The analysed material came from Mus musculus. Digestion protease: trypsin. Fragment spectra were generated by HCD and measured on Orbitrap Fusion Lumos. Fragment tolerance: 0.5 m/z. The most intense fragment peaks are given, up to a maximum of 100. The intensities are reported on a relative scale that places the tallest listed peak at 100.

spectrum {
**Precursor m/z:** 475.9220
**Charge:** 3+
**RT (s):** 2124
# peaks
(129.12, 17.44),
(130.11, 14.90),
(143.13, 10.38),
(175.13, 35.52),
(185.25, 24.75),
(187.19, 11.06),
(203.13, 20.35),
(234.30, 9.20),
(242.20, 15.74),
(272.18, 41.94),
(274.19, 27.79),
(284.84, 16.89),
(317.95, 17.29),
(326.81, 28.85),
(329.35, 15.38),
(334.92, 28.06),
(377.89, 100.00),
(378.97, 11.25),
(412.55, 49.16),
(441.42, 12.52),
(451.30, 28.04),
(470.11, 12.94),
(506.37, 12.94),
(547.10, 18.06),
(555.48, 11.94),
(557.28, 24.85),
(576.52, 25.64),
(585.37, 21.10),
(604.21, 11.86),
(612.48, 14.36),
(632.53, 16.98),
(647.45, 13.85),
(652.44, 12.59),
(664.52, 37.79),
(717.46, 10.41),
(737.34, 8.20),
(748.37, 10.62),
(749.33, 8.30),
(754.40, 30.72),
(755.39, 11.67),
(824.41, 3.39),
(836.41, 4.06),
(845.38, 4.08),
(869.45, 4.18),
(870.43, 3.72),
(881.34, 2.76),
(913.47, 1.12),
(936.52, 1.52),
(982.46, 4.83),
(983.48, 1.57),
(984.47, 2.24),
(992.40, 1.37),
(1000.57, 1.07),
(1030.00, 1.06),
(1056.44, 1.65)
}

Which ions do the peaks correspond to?
  175.13 y_1
  203.13 b_2
  329.35 y_5++
  377.89 y_6++
  470.11 prec-H2O+++
  557.28 b_5
  612.48 y_10++
  754.40 y_6
  755.39 y_6 isotope
  869.45 y_7
  982.46 y_8
  983.48 y_8 isotope

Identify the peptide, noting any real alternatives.
MALQLDPPQKER, probability 99%